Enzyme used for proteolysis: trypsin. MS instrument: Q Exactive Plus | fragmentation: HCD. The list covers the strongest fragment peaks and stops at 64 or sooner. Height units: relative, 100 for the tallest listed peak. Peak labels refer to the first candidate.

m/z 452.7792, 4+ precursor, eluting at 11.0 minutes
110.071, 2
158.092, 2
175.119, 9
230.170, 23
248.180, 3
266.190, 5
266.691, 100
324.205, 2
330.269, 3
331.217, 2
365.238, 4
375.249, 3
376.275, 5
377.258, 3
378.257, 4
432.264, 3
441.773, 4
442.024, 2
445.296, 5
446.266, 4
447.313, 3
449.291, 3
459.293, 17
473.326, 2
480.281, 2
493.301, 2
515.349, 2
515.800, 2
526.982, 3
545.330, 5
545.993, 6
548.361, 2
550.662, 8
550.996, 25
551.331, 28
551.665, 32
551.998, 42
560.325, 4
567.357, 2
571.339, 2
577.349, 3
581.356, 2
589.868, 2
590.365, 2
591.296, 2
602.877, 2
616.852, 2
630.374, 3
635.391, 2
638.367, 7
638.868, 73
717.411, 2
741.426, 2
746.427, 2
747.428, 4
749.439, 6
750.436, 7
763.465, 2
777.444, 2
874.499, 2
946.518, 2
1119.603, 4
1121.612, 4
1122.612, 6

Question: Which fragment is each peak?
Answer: y2(2+) at 266.691, b7(2+) at 638.868, intact tag at 230.170, b4(2+) at 459.293, y1 at 175.119, b8(3+) at 545.330, b3 at 560.325, y5(2+) at 446.266, b2 at 432.264, y3-NH3 at 630.374, y5-NH3 at 874.499, b6(2+) at 581.356, y8(3+) at 493.301, b1 at 331.217, int(K[+229.1629]PFD) at 717.411, y3(2+) at 324.205, y2-NH3 at 515.349, y1-NH3 at 158.092, y4-NH3 at 777.444

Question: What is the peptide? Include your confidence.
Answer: [+229.1629]-TTQK[+229.1629]PFDK[+229.1629]R [99%]

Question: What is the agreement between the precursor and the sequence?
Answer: The theoretical m/z is 452.7804, which gives an error of -2.6 ppm.

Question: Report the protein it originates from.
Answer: Replication protein A subunit (CTHT_0051760, G0SDH1, Chaetomium thermophilum), residues 336 to 344.

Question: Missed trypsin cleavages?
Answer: The peptide has 1, after K8.